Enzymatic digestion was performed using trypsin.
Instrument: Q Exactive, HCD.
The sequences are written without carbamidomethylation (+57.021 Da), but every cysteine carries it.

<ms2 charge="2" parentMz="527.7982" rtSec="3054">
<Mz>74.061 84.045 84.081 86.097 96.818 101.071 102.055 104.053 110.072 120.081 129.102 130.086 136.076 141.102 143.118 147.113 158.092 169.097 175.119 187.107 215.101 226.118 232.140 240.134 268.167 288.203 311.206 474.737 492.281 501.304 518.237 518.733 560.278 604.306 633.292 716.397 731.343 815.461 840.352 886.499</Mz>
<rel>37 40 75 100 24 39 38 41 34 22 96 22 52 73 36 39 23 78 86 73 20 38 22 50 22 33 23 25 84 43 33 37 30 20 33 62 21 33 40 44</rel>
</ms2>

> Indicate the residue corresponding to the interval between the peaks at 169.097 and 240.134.
For a gap of 71.037, the match is alanine (A), with residue mass 71.037.

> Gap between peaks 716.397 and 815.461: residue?
The spacing of 99.064 matches valine (V), whose residue mass is 99.068.

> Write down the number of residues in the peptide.
Residues: 11.

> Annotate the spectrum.
y1: 147.113
y5: 501.304
y7: 716.397
y8: 815.461
y9: 886.499
y10(2+): 492.281
b2: 169.097
b3: 240.134
y1-18: 129.102
y1-17: 130.086
a2: 141.102
internal PAV: 268.167
immonium Q-17: 84.045
immonium K-17: 84.081
immonium Q: 101.071

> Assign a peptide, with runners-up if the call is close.
- APAVSQPVASK (prob. 0.99)

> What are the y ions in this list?
y1, y5, y7, y8, y9 and y10.

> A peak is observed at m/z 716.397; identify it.
m/z 716.397 is identified as y7, representing the last 7 residues (SQPVASK), charge 1+.

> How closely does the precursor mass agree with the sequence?
The theoretical m/z is 527.7982, which gives an error of 0.0 ppm.